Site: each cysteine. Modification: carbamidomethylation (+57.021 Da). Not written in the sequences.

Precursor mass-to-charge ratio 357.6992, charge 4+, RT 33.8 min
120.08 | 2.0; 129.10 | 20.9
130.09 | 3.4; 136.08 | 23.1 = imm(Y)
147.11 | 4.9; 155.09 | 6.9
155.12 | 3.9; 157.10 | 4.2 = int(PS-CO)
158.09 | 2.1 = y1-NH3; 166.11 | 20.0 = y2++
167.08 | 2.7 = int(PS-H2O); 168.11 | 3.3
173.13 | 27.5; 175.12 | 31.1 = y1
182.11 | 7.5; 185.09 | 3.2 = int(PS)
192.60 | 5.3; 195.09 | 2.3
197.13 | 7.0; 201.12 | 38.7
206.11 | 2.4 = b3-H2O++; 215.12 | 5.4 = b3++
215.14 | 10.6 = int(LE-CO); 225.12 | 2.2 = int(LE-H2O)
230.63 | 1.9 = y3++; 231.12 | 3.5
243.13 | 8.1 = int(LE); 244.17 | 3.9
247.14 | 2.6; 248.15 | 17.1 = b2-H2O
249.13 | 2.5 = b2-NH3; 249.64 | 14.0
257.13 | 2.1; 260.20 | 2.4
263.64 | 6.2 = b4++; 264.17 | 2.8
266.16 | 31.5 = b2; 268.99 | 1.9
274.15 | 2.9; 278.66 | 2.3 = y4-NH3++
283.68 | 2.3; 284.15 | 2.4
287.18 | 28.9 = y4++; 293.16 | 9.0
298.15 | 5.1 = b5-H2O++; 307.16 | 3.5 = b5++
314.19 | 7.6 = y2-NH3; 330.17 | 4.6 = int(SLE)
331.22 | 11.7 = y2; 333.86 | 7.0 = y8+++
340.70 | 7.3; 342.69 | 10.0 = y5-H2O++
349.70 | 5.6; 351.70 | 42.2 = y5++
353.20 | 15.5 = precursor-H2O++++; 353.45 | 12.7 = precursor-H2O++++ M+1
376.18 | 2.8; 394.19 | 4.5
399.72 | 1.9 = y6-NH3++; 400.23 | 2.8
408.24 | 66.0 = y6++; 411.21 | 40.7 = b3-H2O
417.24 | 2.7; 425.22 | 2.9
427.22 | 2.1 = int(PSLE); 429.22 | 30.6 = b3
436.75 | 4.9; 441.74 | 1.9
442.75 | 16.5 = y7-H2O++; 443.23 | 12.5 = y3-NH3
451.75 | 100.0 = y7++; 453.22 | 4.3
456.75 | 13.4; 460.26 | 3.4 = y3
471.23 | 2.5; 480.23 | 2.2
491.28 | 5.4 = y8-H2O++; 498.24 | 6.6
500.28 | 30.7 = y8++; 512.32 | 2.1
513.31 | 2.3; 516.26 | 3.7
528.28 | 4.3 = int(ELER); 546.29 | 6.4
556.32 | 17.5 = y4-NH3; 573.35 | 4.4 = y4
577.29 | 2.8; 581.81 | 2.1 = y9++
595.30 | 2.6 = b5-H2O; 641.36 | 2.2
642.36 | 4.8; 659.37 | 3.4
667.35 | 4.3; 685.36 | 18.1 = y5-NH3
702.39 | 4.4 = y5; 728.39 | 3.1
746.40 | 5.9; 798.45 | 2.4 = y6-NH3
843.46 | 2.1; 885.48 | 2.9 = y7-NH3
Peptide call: HKYPSLELERR
Estimated probability: 99%
PTMs: none
Precursor error: -0.3 ppm
Intensity explained: 70%
Measured neutral mass: 1426.768 Da

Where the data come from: This sample is of Homo sapiens origin. Experimental condition: clinical group: histologically normal; time: fetal; material: liver; extract: basic reversed-phase peptide fractionation; method: basic reversed-phase fractionation, LTQ Orbitrap Elite; fraction: 22. Ion dissociation was performed by HCD.